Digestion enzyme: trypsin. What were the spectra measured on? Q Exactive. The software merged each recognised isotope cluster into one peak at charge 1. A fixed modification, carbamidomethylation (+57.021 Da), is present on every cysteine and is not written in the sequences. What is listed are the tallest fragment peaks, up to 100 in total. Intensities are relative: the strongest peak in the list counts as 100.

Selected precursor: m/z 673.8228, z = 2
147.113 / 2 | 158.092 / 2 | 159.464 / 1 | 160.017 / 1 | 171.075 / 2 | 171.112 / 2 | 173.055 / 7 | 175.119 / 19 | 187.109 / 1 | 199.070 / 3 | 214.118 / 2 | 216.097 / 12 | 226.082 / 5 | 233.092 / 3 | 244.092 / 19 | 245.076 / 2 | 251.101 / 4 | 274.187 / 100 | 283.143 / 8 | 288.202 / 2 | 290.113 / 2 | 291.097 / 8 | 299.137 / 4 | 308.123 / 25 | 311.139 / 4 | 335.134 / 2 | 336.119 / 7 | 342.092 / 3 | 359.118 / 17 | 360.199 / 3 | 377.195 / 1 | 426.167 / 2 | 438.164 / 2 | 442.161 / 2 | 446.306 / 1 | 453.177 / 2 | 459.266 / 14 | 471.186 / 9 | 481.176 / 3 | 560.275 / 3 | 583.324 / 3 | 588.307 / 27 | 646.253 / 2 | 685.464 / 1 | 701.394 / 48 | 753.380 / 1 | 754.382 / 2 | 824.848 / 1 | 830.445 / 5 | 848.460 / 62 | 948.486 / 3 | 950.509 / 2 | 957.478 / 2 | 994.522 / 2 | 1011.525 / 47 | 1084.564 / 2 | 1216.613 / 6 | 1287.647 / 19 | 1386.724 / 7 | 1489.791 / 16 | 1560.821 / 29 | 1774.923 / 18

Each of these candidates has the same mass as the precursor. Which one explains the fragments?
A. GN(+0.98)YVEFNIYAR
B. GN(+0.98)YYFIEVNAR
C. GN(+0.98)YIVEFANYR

B, peptide GN(+0.98)YYFIEVNAR. Matching b and y ions: 4 for A, 10 for B and 4 for C.

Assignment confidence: 0.99
Annotated peaks: y7 (848.46), y6 (701.39), y8 (1011.53), y5 (588.31), a3 (308.12), y1 (175.12), y4 (459.27), YF-CO internal (283.14), b2 (173.06), b3 (336.12), y7-H2O (830.45), YF internal (311.14), y3 (360.20), b4-H2O (481.18), y1-NH3 (158.09), b5 (646.25), VN internal (214.12), N(+0.98)YY internal (442.16)